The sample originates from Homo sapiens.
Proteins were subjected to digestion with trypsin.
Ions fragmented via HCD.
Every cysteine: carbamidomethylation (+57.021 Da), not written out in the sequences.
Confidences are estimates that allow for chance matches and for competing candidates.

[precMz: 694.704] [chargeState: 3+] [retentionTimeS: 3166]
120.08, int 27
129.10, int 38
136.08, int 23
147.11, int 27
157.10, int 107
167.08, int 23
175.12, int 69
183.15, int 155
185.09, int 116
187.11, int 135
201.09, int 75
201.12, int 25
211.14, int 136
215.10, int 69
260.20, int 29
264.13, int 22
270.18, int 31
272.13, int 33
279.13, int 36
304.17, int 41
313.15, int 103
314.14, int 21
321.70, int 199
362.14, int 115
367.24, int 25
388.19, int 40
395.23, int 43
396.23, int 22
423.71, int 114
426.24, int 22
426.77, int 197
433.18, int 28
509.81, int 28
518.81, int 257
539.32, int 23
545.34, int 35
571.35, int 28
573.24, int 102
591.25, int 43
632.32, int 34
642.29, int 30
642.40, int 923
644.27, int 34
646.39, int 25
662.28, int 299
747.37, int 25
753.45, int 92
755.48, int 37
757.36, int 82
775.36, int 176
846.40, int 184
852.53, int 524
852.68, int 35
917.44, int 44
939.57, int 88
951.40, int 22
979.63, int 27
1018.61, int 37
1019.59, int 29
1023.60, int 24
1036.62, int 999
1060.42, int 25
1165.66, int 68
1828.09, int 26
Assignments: internal PS-CO = 157.10, internal PS-H2O = 167.08, y(1) = 175.12, internal PL-CO = 183.15, internal PS = 185.09, a(2) = 187.11, internal AE = 201.09, internal SL = 201.12, internal PL = 211.14, b(2) = 215.10, internal AAE = 272.13, internal EPS = 314.14, y(6)++ = 321.70, b(3) = 362.14, internal PSPL = 395.23, y(8)++ = 426.77, b(4) = 433.18, y(10)-H2O++ = 509.81, y(10)++ = 518.81, y(5) = 545.34, b(6)-H2O = 573.24, b(6) = 591.25, y(6) = 642.40, b(7)-H2O = 644.27, b(7) = 662.28, a(8) = 747.37, y(7) = 755.48, b(8)-H2O = 757.36, b(8) = 775.36, b(9) = 846.40, y(8) = 852.53, b(10) = 917.44, y(9) = 939.57, y(10)-H2O = 1018.61, y(10)-NH3 = 1019.59, y(10) = 1036.62, y(11) = 1165.66
Possible identities: {"DVM[Oxidation]ASAALAAEPSPLPGSLIR": "99%"}
Theoretical neutral mass: 2081.0827 Da; Matched intensity: 85%; Species: Homo sapiens; Precursor neutral mass: 2081.090 Da